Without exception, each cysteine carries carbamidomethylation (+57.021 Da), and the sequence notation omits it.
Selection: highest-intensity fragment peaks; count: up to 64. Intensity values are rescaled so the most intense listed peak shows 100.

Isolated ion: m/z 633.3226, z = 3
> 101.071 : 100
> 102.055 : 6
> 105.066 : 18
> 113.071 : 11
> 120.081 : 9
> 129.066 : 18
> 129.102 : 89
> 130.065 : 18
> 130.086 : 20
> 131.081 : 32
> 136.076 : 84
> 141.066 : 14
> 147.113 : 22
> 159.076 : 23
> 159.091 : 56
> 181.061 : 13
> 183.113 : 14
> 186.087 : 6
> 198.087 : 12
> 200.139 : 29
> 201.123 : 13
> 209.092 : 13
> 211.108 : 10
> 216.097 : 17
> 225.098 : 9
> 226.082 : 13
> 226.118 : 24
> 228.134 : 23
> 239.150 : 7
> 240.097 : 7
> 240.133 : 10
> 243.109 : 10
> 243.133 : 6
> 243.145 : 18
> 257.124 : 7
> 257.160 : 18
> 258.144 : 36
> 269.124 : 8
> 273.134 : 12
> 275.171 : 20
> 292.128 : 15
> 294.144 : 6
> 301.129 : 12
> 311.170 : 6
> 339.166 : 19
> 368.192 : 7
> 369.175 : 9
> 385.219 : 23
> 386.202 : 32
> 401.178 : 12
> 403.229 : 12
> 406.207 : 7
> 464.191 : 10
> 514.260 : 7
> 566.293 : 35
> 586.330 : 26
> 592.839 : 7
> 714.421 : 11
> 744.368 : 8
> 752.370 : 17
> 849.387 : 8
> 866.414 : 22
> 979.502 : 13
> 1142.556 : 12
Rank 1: ASQNINKYLNWYQQK
Confidence: firm, 99%
Mods: none
Chemical formula: C86H128N24O25
Monoisotopic mass: 1896.9482 Da
Explained intensity: 73%
Measured neutral mass: 1896.946 Da
Residues whose order the peaks leave open: A1-S2, Q3-N4, N6-K7
What each peak is:
101.071 immonium Q
129.102 y1-18
130.086 y1-17
131.081 a2
136.076 immonium Y
141.066 b2-18
147.113 y1
159.076 b2
159.091 immonium W
198.087 internal SQ-18
200.139 internal NI-28
216.097 internal SQ
228.134 internal NI
243.109 internal QN
243.145 internal NK
257.124 internal QQ
257.160 y2-18
258.144 y2-17
269.124 b3-18
273.134 internal NW-28
275.171 y2
292.128 internal YQ
301.129 internal NW
385.219 y3-18
386.202 y3-17
401.178 b4
403.229 y3
406.207 internal NKY
464.191 internal NWY
514.260 b5
566.293 y4
752.370 y5
849.387 y6-17
866.414 y6
979.502 y7
1142.556 y8

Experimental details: Material from Rattus norvegicus was analysed. Sample conditions: method: nanoLC-MS/MS, data-dependent acquisition, label-free. Proteins were digested with trypsin.